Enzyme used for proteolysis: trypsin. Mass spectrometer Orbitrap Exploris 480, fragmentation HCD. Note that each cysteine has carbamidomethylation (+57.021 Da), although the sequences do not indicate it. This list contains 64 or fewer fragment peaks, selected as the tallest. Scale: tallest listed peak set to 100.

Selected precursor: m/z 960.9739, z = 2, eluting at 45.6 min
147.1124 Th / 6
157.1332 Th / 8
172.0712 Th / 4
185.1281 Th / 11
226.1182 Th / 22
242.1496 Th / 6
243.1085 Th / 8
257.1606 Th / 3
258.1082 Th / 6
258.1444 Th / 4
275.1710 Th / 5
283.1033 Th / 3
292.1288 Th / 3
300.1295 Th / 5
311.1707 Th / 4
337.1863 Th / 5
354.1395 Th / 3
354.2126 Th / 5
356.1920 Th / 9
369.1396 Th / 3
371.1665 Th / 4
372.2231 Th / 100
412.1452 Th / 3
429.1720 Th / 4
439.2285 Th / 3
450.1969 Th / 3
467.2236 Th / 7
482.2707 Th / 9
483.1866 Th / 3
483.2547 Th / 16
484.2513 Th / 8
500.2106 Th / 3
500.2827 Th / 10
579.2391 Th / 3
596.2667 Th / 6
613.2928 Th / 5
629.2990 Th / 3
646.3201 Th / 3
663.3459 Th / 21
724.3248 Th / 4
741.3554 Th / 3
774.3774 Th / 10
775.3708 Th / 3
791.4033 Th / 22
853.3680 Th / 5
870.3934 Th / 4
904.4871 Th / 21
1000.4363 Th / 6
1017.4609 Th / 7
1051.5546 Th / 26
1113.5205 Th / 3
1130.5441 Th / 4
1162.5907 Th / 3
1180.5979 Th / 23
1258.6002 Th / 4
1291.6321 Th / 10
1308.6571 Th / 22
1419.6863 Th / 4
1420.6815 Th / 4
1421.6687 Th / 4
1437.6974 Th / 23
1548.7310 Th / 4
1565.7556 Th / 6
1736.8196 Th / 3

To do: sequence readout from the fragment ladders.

Precursor m/z 960.9739 at 2+ works out to 1919.933 Da neutral mass.

y ladder (C-terminus first), start = water + proton (19.018):
y1 147.1124: +128.0946 = K
y2 275.1710: +128.0586 = Q
y3 372.2231: +97.0521 = P
y4 500.2827: +128.0596 = Q
y5 663.3459: +163.0632 = Y
y6 791.4033: +128.0574 = Q
y7 904.4871: +113.0838 = L/I
y8 1051.5546: +147.0675 = F
y9 1180.5979: +129.0433 = E
y10 1308.6571: +128.0592 = Q
y11 1437.6974: +129.0403 = E
y12 1565.7556: +128.0582 = Q
y14 1736.8196: +171.0640 = a gap consistent with G + N
Mass difference, last y ion to MH+: 184.12 = a gap consistent with A + L/I

Reading from the N-terminal end, the b series starts at a proton (1.007):
b2 185.1281: +184.1208 = a gap consistent with A + L/I
b3 242.1496: +57.0215 = G
b4 356.1920: +114.0424 = N
b5 484.2513: +128.0593 = Q
b6 613.2928: +129.0415 = E
b7 741.3554: +128.0626 = Q
b8 870.3934: +129.0380 = E
b9 1017.4609: +147.0675 = F
b10 1130.5441: +113.0832 = L/I
b11 1258.6002: +128.0561 = Q
b12 1421.6687: +163.0685 = Y

Sequence with mass gaps: {184.1208}GNQEQEFLQYQPQK. L is written for L/I.

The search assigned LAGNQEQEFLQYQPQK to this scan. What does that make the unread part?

184.1208 = LA (calculated 184.121)
Its calculated mass is 1919.938 Da, and the precursor gives 1919.933.

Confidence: 0.99
Fragment ions:
147.11	y1 +K
275.17	y2 +Q
372.22	y3 +P
500.28	y4 +Q
663.35	y5 +Y
791.40	y6 +Q
904.49	y7 +L
1051.55	y8 +F
1180.60	y9 +E
1308.66	y10 +Q
1437.70	y11 +E
1565.76	y12 +Q
1736.82	y14 +GN
185.13	b2 +LA
242.15	b3 +G
356.19	b4 +N
484.25	b5 +Q
613.29	b6 +E
741.36	b7 +Q
870.39	b8 +E
1017.46	b9 +F
1130.54	b10 +L
1258.60	b11 +Q
1421.67	b12 +Y
257.16	y2-18
258.14	y2-17
354.21	y3-18
482.27	y4-18
483.25	y4-17
646.32	y5-17
774.38	y6-17
1162.59	y9-18
1291.63	y10-17
1419.69	y11-18
1420.68	y11-17
1548.73	y12-17
467.22	b5-17
596.27	b6-17
724.32	b7-17
853.37	b8-17
1000.44	b9-17
1113.52	b10-17
157.13	a2
172.07	int GN
226.12	int QP
243.11	int NQ
258.11	int QE
292.13	int QY
300.13	int GNQ
371.17	int AGNQ
429.17	int GNQE
500.21	int NQEQ